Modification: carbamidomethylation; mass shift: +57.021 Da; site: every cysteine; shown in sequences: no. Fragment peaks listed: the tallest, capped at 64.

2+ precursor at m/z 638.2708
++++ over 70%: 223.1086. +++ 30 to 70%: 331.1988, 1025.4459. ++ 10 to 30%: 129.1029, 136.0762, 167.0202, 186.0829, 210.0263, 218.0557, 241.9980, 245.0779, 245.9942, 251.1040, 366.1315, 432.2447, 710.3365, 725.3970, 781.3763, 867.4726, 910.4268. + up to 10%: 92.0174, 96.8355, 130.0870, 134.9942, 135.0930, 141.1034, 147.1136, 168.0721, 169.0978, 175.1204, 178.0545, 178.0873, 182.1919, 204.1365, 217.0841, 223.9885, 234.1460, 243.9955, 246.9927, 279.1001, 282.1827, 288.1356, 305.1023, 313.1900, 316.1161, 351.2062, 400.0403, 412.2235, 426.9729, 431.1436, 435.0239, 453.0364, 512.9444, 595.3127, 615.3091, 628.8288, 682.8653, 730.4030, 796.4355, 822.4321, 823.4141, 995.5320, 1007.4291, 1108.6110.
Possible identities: {"SYDEADYTPSK": 0.99}
Modified residues: none | Molecular formula: C55H78N12O23 | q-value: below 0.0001 | Order taken from the database: S1-Y2
Explained peaks: {"y1-H2O": 129.1029, "y1-NH3": 130.0870, "Imm-Y": 136.0762, "y1": 147.1136, "DE-CO internal": 217.0841, "a2": 223.1086, "y2": 234.1460, "DE internal": 245.0779, "b2": 251.1040, "YD internal": 279.1001, "y3-H2O": 313.1900, "DEA internal": 316.1161, "y3": 331.1988, "b3": 366.1315, "DEAD internal": 431.1436, "y4": 432.2447, "y5": 595.3127, "y6": 710.3365, "y7": 781.3763, "y8": 910.4268, "y9-H2O": 1007.4291, "y9": 1025.4459}

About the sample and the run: The sample was digested using trypsin. Instrument of acquisition: Q Exactive.